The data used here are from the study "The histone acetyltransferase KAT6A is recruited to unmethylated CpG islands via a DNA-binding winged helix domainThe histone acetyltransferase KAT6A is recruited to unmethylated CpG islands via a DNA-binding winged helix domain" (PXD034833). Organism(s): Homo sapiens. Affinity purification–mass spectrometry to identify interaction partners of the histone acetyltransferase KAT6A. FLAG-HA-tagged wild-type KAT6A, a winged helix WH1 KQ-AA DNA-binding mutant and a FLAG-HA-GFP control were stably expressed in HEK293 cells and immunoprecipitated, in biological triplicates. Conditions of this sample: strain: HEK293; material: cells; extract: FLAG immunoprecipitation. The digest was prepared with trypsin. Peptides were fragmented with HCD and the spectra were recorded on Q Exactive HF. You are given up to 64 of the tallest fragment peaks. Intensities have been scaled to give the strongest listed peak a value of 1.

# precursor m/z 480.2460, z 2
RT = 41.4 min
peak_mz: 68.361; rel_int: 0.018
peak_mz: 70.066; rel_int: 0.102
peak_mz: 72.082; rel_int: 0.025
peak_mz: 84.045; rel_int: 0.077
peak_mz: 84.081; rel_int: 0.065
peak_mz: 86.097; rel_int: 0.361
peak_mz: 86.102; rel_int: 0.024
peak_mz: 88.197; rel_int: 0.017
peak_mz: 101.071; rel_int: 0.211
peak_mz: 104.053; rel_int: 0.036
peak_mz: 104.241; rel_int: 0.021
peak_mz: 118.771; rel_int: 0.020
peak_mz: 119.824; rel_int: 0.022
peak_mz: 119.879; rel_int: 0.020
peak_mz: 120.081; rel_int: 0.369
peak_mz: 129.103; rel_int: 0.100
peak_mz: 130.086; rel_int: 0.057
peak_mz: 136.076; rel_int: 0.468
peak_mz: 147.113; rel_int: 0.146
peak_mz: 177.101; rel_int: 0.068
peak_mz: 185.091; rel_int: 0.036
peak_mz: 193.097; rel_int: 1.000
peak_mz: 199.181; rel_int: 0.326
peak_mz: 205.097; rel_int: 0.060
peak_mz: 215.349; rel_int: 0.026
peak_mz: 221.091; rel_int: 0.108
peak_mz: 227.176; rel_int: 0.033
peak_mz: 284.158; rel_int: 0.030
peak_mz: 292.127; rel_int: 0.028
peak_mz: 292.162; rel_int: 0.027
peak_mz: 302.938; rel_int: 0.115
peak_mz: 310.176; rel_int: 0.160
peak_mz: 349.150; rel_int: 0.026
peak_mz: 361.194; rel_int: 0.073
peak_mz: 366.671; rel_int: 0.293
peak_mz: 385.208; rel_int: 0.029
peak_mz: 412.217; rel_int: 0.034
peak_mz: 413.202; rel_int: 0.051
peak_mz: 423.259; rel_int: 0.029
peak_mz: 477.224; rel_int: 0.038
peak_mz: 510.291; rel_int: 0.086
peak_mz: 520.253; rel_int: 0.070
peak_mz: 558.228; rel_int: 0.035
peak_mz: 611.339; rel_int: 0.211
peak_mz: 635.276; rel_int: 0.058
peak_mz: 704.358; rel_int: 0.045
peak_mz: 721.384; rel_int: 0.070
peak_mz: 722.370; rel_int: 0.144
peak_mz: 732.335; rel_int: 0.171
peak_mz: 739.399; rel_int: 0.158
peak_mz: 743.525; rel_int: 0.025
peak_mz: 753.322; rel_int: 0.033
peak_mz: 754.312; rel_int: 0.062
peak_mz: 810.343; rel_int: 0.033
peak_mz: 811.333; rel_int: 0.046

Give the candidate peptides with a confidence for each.
GFSSASYLK
Reliability: fairly confident, 95%

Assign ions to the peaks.
ion	m/z
y(1)	147.11
y(3)	423.26
y(4)	510.29
b(2)	205.10
b(3)	292.13
y(1)-H2O	129.10
y(1)-NH3	130.09
a(2)	177.10
imm. K-NH3	84.08
imm. L/I	86.10
imm. F	120.08
imm. Y	136.08

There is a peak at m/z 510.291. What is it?
m/z 510.291 = y(4); the last 4 residues (SYLK), charge 1+.

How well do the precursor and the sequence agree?
Expected m/z 480.2453; deviation +1.5 ppm.